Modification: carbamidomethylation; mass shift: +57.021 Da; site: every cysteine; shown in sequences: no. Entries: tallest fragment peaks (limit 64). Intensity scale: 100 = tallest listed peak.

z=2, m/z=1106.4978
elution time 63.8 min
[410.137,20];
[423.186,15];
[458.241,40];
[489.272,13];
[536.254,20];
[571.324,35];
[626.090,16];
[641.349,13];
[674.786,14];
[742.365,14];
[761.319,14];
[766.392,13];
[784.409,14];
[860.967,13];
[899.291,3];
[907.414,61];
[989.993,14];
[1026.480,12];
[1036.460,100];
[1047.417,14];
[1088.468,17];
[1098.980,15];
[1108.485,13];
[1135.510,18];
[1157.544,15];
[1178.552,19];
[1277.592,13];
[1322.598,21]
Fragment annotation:
b4: 458.241
b5: 571.324
y8: 907.414
y9: 1036.460
y10: 1135.510
Rank 1: VLNMLCCWVEDPNSEAFK [90%]
Cleavages seen: 5 of 17
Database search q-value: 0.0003
Observed mass: 2210.981 Da

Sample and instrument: The sample material stems from Arabidopsis thaliana. GS-tagged KNL2 was affinity-purified on IgG magnetic beads from PSB-D cell extracts, separated by SDS-PAGE, and the gel lanes were sliced and digested in-gel with trypsin. Peptides were run on a C18 nanoLC coupled to a maXis plus UHR-QTOF with DDA and CID. Experimental condition: extract: IgG bead affinity purification, in-gel tryptic digest. The peptides come from proteins digested with trypsin. The spectra were recorded on maXis.